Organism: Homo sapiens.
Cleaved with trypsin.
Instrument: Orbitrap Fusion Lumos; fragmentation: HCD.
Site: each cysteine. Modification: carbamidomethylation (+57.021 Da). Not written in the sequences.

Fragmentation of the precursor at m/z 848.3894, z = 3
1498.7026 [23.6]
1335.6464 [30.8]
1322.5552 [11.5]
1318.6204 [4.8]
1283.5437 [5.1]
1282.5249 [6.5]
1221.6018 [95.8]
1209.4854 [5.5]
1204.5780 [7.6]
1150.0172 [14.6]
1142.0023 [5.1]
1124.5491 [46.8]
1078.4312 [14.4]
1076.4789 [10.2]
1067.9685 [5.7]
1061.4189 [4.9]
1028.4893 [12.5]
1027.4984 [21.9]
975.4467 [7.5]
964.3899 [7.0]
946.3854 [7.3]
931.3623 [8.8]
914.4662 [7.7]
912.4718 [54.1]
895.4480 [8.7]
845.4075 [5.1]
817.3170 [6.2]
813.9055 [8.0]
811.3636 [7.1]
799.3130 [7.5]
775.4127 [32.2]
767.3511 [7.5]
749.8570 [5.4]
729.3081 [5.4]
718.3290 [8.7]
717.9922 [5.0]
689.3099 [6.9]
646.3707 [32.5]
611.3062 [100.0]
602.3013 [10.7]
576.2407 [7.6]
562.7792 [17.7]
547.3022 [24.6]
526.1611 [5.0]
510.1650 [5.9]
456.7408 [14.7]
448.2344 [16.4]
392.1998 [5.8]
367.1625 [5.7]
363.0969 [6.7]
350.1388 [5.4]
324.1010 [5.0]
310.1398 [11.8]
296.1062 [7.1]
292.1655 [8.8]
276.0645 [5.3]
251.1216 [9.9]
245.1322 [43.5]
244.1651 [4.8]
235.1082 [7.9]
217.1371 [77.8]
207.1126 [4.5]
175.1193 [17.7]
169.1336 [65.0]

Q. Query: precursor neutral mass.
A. The neutral mass is 2542.146 Da, from (m/z − 1.00728) × 3.

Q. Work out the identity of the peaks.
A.
175.1193,y1 +R
448.2344,y4 +AMA
547.3022,y5 +V
646.3707,y6 +V
775.4127,y7 +E
912.4718,y8 +H
456.7408,y8++
1027.4984,y9 +D
1124.5491,y10 +P
562.7792,y10++
1221.6018,y11 +P
611.3062,y11++
1335.6464,y12 +N
1498.7026,y13 +Y
749.8570,y13++
813.9055,y14++ +K
975.4467,y16++ +CY
1076.4789,y18++ +SN(+0.98)
717.9922,y18+++
1150.0172,y19++ +F
245.1322,b2 +LM
392.1998,b3 +F
1322.5552,b10
1204.5780,y11-NH3
602.3013,y11-H2O++
1318.6204,y12-NH3
1067.9685,y18-NH3++
217.1371,a2
207.1126,int FS-CO
235.1082,int FS
276.0645,int N(+0.98)C
292.1655,int YK
296.1062,int CY-CO
310.1398,int PPD
324.1010,int CY
363.0969,int SN(+0.98)C
510.1650,int FSN(+0.98)C
526.1611,int SN(+0.98)CY
576.2407,int PPDHE
718.3290,y18+++ 13C

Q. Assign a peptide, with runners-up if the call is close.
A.
1. LMFSN(+0.98)CYKYNPPDHEVVAMAR, probability 0.98